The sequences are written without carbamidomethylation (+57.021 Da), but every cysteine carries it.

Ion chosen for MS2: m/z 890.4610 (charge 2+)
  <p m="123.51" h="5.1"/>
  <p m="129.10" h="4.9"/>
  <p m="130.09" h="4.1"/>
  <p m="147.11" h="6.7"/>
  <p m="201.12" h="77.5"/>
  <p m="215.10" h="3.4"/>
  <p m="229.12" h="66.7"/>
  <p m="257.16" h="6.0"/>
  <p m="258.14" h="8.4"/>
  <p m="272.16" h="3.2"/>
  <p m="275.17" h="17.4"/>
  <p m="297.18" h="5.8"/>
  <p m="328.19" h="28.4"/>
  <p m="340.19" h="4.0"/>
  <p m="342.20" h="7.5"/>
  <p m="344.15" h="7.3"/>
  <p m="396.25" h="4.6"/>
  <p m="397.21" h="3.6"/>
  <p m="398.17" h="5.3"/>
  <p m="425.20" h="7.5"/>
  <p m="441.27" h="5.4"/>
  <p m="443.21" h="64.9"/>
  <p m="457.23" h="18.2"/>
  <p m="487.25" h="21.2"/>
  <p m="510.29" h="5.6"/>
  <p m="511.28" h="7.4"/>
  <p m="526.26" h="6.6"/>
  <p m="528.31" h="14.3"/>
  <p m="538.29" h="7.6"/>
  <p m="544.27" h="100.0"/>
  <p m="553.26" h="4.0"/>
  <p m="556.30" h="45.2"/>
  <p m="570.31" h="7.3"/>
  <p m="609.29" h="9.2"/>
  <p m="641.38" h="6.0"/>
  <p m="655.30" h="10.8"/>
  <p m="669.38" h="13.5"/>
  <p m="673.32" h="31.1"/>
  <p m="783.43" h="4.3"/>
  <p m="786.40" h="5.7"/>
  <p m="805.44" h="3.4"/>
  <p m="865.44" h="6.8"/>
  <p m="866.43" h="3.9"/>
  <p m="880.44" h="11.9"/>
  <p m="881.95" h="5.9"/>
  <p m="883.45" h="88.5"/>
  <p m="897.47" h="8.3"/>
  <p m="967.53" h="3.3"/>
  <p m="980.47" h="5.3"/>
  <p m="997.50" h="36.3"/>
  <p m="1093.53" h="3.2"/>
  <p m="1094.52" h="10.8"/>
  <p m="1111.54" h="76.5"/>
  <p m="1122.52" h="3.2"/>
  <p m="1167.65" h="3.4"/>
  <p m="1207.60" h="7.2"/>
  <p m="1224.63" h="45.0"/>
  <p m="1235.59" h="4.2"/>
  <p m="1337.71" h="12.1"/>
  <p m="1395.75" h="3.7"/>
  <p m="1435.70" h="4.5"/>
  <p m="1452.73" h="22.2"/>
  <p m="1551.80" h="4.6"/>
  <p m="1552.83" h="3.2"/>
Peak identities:
ion	m/z
y1 +K	147.11
y2 +Q	275.17
y4 +PD	487.25
y5 +G	544.27
y6 +E	673.32
y7 +L	786.40
y8 +P	883.45
y9 +N	997.50
y10 +N	1111.54
y11 +L	1224.63
y12 +L	1337.71
y13 +D	1452.73
y14 +V	1551.80
b2 +DI	229.12
b3 +V	328.19
b4 +D	443.21
b5 +L	556.30
b6 +L	669.38
b7 +N	783.43
b8 +N	897.47
y1-18	129.10
y1-17	130.09
y2-18	257.16
y2-17	258.14
y5-18	526.26
y6-18	655.30
y8-18	865.44
y8-17	866.43
y9-17	980.47
y10-18	1093.53
y10-17	1094.52
y11-17	1207.60
y13-17	1435.70
b4-18	425.20
b5-18	538.29
b8-17	880.44
a2	201.12
a5	528.31
a6	641.38
p-17(2+)	881.95
int(VD)	215.10
int(PLE)	340.19
int(DLL)	342.20
int(PLEG)	397.21
int(GPDQ)	398.17
int(IVDL)	441.27
int(PLEGPD)	609.29
Candidate: DIVDLLNNPLEGPDQK [0.99]
Modified residues: none
Mass error: +1.3 ppm
Share of listed intensity explained: 91%
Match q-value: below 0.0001
Measured neutral mass: 1778.907 Da
Order not fixed by the main ion series: D1-I2, P13-D14

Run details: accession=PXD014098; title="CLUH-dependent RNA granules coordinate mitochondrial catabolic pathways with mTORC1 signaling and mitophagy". The sample was taken from Mus musculus. Digestion of the proteins employed trypsin. Spectra were acquired by HCD fragmentation; the instrument was Q Exactive.